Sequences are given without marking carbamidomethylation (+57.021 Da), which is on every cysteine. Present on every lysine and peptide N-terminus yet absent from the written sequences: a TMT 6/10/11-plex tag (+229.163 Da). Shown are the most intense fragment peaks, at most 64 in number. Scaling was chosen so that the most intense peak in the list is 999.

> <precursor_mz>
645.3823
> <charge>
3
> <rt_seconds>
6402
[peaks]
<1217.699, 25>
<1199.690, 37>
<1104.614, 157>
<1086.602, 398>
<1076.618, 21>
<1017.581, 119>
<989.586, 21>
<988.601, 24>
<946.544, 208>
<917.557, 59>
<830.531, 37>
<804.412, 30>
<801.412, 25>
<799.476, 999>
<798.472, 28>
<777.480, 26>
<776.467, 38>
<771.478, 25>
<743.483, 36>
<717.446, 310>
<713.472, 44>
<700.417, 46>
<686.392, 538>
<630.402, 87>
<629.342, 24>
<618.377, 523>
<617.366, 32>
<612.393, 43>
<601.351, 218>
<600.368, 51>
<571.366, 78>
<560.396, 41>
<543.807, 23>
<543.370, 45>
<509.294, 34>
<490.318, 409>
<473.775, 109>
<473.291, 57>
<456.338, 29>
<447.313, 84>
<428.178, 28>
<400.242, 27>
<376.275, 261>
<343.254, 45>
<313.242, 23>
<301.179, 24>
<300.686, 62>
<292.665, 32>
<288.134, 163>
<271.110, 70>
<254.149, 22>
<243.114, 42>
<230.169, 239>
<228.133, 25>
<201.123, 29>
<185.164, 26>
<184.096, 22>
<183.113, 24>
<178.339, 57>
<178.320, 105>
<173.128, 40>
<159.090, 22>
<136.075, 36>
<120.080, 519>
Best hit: ILDDIFASLVQNK
ID confidence: 99%
Mods: only the fixed ones
Chemical formula: C83[13C]8H150N18[15N]2O25
Intensity explained: 80%
Cleavages seen: 12 of 12
Protein match: Lysine-specific demethylase 3A (KDM3A, Q9Y4C1)
Taxon: Homo sapiens
Observed mass: 1933.125 Da
Order not fixed by the main ion series: none
Fragment annotation: 120.080: F immonium, 173.128: int. SL-CO, 183.113: int. SL-H2O, 201.123: int. SL, 228.133: int. VQ, 230.169: intact tag, 301.179: y3-NH3 2+, 343.254: b1, 376.275: y1, 456.338: b2, 473.291: y2-NH3, 490.318: y2, 543.370: a3, 571.366: b3, 600.368: y3-H2O, 601.351: y3-NH3, 618.377: y3, 686.392: b4, 700.417: y4-NH3, 717.446: y4, 771.478: a5, 799.476: b5, 830.531: y5, 917.557: y6, 946.544: b6, 988.601: y7, 989.586: a7, 1017.581: b7, 1076.618: a8, 1086.602: b8-H2O, 1104.614: b8, 1199.690: b9-H2O, 1217.699: b9

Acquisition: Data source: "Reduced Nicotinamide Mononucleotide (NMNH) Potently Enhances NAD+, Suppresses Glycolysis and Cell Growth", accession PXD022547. Source organism: Homo sapiens. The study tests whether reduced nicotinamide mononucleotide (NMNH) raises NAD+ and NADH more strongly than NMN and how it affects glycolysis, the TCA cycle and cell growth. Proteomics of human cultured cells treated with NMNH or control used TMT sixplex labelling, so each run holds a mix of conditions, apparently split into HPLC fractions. Sample conditions: material: cultured cells. Protein digestion was performed with trypsin. MS2 spectra: HCD, acquired on Orbitrap Fusion Lumos.